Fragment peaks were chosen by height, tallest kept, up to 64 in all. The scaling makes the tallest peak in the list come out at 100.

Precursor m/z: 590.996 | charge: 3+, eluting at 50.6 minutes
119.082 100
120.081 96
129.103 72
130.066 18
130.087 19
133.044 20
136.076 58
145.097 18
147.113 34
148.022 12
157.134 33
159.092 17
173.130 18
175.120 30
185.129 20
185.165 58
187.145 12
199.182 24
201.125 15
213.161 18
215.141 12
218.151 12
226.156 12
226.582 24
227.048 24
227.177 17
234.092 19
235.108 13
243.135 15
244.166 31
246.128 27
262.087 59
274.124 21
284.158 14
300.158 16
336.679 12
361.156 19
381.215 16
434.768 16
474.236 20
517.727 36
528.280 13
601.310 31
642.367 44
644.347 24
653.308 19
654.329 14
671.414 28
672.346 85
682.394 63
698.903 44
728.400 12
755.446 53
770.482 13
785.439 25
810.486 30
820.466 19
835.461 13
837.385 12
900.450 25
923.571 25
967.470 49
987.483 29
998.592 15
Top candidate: TC[+57.0215]LLSC[+57.0215]LIKPLNNPK (99%)
Modified residues: carbamidomethylation on C2 and carbamidomethylation on C6
Theoretical neutral mass: 1769.9532 Da
Backbone bonds with an ion: 9 of 14
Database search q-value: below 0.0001
Stretches of unproven order: S5-L7, P10-N13
Matched peaks:
119.082 100 ?
120.081 96 ?
129.103 72 y1-H2O
130.066 18 ?
130.087 19 y1-NH3
133.044 20 C(cam) immonium
136.076 58 ?
145.097 18 ?
147.113 34 y1
148.022 12 ?
157.134 33 ?
159.092 17 ?
173.130 18 ?
175.120 30 ?
185.129 20 ?
185.165 58 ?
187.145 12 ?
199.182 24 ?
201.125 15 ?
213.161 18 ?
215.141 12 ?
218.151 12 ?
226.156 12 y2-H2O
226.582 24 ?
227.048 24 ?
227.177 17 ?
234.092 19 a2
235.108 13 ?
243.135 15 ?
244.166 31 y2
246.128 27 ?
262.087 59 b2
274.124 21 ?
284.158 14 ?
300.158 16 ?
336.679 12 ?
361.156 19 internal LSC[+57.0215]
381.215 16 ?
434.768 16 ?
474.236 20 internal C[+57.0215]LLS
517.727 36 ?
528.280 13 ?
601.310 31 ?
642.367 44 y11^2+
644.347 24 ?
653.308 19 ?
654.329 14 ?
671.414 28 ?
672.346 85 ?
682.394 63 y6
698.903 44 y12^2+
728.400 12 ?
755.446 53 y13^2+
770.482 13 ?
785.439 25 ?
810.486 30 y7
820.466 19 ?
835.461 13 y14^2+
837.385 12 ?
900.450 25 ?
923.571 25 y8
967.470 49 ?
987.483 29 ?
998.592 15 ?
Probable co-eluting peptide: ERPAFALSGDSLFYAK, charge 3, m/z 591.31; its peaks: 218.15 y2; 381.22 y3; 528.28 y4; 601.31 b5; 672.35 b6; 728.40 y6; 900.45 y8; 987.48 y9

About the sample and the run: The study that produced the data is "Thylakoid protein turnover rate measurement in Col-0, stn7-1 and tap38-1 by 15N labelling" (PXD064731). The sample was taken from Arabidopsis thaliana. Experimental condition: strain: Col-0; genotype: wild type; treatment: 15N metabolic labelling. Digest: trypsin. Instrument: Orbitrap Exploris 240, HCD.